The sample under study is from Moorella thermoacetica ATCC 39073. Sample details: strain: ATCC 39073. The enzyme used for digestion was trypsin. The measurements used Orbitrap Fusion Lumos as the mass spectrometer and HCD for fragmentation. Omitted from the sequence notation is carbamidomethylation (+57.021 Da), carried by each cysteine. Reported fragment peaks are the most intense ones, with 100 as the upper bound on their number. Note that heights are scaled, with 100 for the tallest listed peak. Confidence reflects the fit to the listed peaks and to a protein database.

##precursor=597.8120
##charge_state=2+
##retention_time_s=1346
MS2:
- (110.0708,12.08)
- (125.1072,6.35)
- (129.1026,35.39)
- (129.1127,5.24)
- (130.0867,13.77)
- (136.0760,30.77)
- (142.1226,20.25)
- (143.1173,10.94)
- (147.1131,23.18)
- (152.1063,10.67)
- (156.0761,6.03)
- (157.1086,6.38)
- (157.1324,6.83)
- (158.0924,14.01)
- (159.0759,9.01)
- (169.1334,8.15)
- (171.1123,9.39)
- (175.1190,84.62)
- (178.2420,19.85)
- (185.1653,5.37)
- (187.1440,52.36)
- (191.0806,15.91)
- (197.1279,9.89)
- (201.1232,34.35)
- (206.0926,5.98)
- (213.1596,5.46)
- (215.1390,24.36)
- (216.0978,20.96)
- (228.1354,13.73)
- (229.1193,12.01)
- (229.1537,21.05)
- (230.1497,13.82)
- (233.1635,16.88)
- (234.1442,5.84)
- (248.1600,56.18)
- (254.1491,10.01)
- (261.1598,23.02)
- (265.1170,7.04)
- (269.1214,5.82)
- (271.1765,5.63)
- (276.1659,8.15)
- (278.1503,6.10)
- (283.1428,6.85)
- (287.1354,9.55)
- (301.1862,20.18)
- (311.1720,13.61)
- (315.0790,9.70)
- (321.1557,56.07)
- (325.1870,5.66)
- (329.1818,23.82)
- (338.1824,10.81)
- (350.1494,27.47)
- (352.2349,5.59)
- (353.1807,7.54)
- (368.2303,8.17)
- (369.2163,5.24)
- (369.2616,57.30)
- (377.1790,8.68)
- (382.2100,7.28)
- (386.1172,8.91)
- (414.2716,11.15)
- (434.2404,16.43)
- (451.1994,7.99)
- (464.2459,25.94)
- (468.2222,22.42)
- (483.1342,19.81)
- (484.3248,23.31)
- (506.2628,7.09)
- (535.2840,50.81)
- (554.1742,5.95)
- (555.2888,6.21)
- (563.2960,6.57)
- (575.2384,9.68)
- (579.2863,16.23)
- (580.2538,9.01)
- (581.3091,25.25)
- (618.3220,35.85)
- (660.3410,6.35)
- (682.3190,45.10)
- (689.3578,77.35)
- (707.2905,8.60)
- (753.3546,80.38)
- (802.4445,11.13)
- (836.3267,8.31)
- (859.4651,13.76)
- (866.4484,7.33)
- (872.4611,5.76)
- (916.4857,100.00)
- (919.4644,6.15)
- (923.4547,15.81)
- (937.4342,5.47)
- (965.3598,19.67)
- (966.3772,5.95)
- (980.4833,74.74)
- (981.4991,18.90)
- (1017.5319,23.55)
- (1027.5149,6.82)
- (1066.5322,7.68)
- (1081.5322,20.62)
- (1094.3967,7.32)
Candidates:
  LTGGLAM[+15.9949]ASTTR (99%)
Mods: oxidation on M7 | Intensity explained: 48% | Bonds covered: 10 of 11 | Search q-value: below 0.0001 | Order not fixed by the main ion series: S9-T10
Fragment matches:
129.1127,Imm-R
157.1086,y1-H2O
158.0924,y1-NH3
175.1190,y1
187.1440,a2
197.1279,b2-H2O
215.1390,b2
216.0978,internal TGG
228.1354,internal GGL
254.1491,b3-H2O
276.1659,y2
301.1862,a4
311.1720,b4-H2O
329.1818,b4
377.1790,y7 2+
464.2459,y4
535.2840,y5
618.3220,y6-CH4SO
660.3410,b7
682.3190,y6
689.3578,y7-CH4SO
753.3546,y7
802.4445,y8-CH4SO
859.4651,y9-CH4SO
866.4484,y8
916.4857,y10-CH4SO
919.4644,b10
923.4547,y9
980.4833,y10
1017.5319,y11-CH4SO
1081.5322,y11